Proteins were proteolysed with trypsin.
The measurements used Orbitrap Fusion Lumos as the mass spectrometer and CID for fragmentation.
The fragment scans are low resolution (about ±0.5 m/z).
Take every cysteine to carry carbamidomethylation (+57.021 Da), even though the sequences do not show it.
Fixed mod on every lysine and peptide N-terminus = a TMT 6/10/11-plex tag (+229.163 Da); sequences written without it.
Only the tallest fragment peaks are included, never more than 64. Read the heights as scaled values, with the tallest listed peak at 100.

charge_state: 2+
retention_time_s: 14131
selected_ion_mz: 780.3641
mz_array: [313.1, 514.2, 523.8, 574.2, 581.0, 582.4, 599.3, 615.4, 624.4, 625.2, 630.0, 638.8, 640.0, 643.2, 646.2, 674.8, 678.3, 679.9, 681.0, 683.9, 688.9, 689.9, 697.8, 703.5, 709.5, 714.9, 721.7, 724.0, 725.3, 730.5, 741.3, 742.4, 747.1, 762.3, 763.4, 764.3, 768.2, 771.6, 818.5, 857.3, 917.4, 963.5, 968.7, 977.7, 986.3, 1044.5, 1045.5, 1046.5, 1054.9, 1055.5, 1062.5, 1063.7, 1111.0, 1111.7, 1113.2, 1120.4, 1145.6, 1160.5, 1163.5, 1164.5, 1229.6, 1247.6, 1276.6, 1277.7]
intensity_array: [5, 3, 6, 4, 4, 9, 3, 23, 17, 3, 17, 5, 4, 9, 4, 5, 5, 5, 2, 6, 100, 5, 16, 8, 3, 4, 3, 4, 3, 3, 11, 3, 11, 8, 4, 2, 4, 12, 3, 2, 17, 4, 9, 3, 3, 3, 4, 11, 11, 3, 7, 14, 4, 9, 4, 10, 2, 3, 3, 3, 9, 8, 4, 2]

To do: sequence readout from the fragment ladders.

The neutral mass of the precursor (m/z 780.3641, 2+) is 1558.714 Da.

y series from the C-terminal end, starting value H2O + H+ (19.018):
y2 313.1: +294.1 = possibly F + F, or F + M(+15.99), or M + Y, or M(+15.99) + M(+15.99)
y4 514.2: +201.1 = possibly N + S
y5 643.2: +129.0 = E
y7 857.3: +214.1 = possibly D + V, or L/I + T
y8 986.3: +129.0 = E
Beyond the last y ion, up to the whole peptide (MH+): 573.4 = a gap of unknown composition

Stepping through the b ions from the N-terminus, beginning from a proton (1.007):
b? 703.5: +702.5 = a gap of unknown composition
b? 818.5: +115.0 = D
b? 917.4: +98.9 = V
b? 1046.5: +129.1 = E
b? 1160.5: +114.0 = N
b? 1247.6: +87.1 = S
Taking water and the last b ion from MH+ leaves 294.1 = possibly F + F, or F + M(+15.99), or M + Y, or M(+15.99) + M(+15.99)

These steps get as far as [573.4]EDVENS[294.1], leaving the gaps open.

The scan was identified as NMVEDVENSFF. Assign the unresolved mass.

573.4: [TMT6plex]-NMV, 573.315 by calculation
294.1: FF, 294.137 by calculation
Peptide mass: 1558.718 Da (calculated).

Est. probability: 0.99
Explained peaks: 313.1 (y2); 514.2 (y4); 643.2 (y5); 703.5 (b4); 725.3 (y6-17); 771.6 (precursor-18^2); 818.5 (b5); 857.3 (y7); 917.4 (b6); 986.3 (y8); 1046.5 (b7); 1160.5 (b8); 1229.6 (b9-18); 1247.6 (b9)